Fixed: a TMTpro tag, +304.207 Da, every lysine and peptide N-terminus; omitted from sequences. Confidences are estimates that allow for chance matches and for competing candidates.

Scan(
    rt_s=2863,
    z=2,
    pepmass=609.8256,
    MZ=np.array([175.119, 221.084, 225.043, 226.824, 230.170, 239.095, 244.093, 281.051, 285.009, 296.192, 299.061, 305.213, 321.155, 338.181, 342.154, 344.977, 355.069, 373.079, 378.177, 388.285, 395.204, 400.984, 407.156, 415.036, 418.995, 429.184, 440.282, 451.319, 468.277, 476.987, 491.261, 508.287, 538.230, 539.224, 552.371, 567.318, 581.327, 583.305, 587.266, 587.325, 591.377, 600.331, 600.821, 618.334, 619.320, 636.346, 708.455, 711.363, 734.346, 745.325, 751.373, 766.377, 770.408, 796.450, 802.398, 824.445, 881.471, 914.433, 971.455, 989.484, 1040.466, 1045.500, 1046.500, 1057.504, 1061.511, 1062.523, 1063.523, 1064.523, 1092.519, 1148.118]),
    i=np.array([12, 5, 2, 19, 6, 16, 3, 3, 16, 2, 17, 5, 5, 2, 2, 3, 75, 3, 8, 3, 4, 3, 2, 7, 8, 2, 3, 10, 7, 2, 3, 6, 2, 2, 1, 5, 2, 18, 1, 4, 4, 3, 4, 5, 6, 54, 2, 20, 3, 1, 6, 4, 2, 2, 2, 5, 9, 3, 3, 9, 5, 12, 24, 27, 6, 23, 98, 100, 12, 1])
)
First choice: YDQIGYR
Reliability: 70%
Alternative assignments: YDQLGYR, 30%
Observed mass: 1217.637 Da
Peak annotations for the first candidate:
- 175.119: y1
- 338.181: y2
- 395.204: y3
- 508.287: y4
- 636.346: y5
- 751.373: y6
- 468.277: b1
- 583.305: b2
- 711.363: b3
- 824.445: b4
- 881.471: b5
- 321.155: y2-NH3
- 378.177: y3-NH3
- 491.261: y4-NH3
- 619.320: y5-NH3
- 734.346: y6-NH3
- 440.282: a1
- 796.450: a4
- 600.821: precursor-H2O++
- 305.213: whole tag

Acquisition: The biological source of the sample is Bdellovibrio bacteriovorus HD100. Experimental condition: strain: HD100 and K-12 MG1655; material: cell pellet; genotype: wild type; medium: Ca/HEPES buffer. Proteins were proteolysed with trypsin. Acquisition instrument: Orbitrap Fusion Lumos.